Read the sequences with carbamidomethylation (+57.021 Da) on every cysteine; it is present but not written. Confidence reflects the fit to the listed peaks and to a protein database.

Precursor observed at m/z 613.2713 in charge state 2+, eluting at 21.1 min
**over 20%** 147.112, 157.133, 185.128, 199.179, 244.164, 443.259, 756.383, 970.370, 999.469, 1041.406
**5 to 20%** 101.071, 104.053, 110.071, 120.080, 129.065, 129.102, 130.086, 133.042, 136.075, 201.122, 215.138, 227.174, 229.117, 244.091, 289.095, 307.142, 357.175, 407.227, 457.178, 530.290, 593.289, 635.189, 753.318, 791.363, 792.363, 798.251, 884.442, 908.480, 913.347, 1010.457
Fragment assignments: 147.112 y1 +K; 244.164 y2 +P; 407.227 y3 +Y; 593.289 y5 +AD; 753.318 y6 +C; 913.347 y7 +C; 457.178 y7++; 970.370 y8 +G; 1041.406 y9 +A; 185.128 b2 +AI; 129.102 y1-H2O; 130.086 y1-NH3; 157.133 a2; 101.071 internal AG-CO; 129.065 internal AG; 289.095 internal AGC; 133.042 imm. C(cam); 136.075 imm. Y
Shortlist:
- AIAGCCADYPK 99%
Error: +1.1 ppm
Matched intensity: 56%
Cleavages seen: 8 of 10
Protein match: Uncharacterized protein LOC116307656 (LOC116307656, A0A6P8J2K8)
Protein positions: 128-138
Precursor neutral mass: 1224.528 Da

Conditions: Species sampled: Actinia fragacea. Protein cleavage by trypsin. The measurements were made on Q Exactive HF.